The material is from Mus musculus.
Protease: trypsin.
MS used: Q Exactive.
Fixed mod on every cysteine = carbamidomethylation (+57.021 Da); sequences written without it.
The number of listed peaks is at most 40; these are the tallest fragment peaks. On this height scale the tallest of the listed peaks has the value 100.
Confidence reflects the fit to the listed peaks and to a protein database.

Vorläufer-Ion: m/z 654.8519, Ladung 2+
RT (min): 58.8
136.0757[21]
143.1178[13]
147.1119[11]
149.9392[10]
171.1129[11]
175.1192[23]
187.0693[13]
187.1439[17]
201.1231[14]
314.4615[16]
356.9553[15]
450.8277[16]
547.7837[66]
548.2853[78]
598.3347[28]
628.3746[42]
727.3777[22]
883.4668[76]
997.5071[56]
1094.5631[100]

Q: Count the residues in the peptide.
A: Peptide length = 10 residues.

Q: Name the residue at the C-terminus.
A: The residue is arginine (R).

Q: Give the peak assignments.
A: 175.12 (y1 +R), 598.33 (y4 +YIF), 727.38 (y5 +E), 883.47 (y6 +K[Formyl]), 997.51 (y7 +N), 1094.56 (y8 +P), 547.78 (y8++), 187.14 (a2), 136.08 (Y immonium), 548.29 (y8++ isotope)

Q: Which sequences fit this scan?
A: LTPNK[Formyl]EYIFR (confidence 90%)

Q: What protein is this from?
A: Titin (Ttn, A2ASS6), residues 15636 to 15645.

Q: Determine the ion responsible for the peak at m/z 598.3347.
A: At m/z 598.3347: y4, corresponding to the last 4 residues (YIFR), charge 1+.

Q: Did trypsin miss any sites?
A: There are none.

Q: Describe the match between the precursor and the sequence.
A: Using the theoretical m/z of 654.8510, one obtains an error of +1.4 ppm.